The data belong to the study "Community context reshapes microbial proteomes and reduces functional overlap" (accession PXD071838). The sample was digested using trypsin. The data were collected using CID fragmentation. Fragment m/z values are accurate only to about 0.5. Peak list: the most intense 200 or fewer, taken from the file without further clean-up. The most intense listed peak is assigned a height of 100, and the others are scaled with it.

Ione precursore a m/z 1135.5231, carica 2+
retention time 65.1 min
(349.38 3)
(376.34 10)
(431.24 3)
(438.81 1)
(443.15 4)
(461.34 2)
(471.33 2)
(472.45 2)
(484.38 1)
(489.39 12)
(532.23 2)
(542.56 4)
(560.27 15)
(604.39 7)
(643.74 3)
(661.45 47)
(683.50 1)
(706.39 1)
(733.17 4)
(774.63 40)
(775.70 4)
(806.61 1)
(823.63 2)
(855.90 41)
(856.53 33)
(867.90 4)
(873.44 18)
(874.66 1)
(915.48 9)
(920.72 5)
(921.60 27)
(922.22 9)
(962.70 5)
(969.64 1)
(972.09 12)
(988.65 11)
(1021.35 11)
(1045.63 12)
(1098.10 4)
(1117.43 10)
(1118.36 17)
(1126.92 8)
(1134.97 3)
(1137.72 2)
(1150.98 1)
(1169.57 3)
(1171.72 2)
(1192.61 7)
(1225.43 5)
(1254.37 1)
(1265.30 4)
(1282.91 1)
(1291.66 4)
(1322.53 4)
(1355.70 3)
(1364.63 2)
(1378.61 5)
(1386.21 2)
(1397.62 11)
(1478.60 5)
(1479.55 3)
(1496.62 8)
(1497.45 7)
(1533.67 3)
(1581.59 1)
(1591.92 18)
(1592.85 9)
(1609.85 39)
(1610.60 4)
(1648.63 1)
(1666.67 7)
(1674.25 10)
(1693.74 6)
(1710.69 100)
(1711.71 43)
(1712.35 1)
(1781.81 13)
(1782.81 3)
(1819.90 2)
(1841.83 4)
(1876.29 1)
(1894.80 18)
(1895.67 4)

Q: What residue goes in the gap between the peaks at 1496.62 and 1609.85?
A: For a gap of 113.23, the match is leucine or isoleucine (L/I), with residue mass 113.08.

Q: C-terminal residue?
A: It is arginine (R).

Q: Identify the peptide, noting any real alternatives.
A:
1. VEVTMPEEYM[Oxidation]GDVIGDINSR: confident, 99%

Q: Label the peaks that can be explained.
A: 376.34 y3 | 489.39 y4 | 604.39 y5 | 661.45 y6 | 774.63 y7 | 873.44 y8 | 988.65 y9 | 1045.63 y10 | 1192.61 y11 | 1355.70 y12 | 1710.69 y15 | 855.90 y15++ | 1841.83 y16 | 921.60 y16++ | 972.09 y17++ | 560.27 b5 | 915.48 b8 | 1225.43 b10 | 1397.62 b12 | 1496.62 b13 | 1609.85 b14 | 1666.67 b15 | 1781.81 b16 | 1894.80 b17 | 471.33 y4-H2O | 472.45 y4-NH3 | 1693.74 y15-NH3 | 1478.60 b13-H2O | 1591.92 b14-H2O | 532.23 a5 | 775.70 y7 isotope | 1479.55 b13-H2O isotope | 1497.45 b13 isotope | 1592.85 b14-H2O isotope | 1711.71 y15 isotope | 1782.81 b16 isotope | 1895.67 b17 isotope

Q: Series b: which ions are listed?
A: b5, b8, b10, b12, b13, b14, b15, b16 and b17.

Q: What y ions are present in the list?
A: y3, y4, y5, y6, y7, y8, y9, y10, y11, y12, y15, y16 and y17.

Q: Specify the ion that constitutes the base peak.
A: The peak at m/z 1710.69 belongs to y15, i.e. the last 15 residues (PEEYMGDVIGDINSR), charge 1+.

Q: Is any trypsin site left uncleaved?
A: Zero.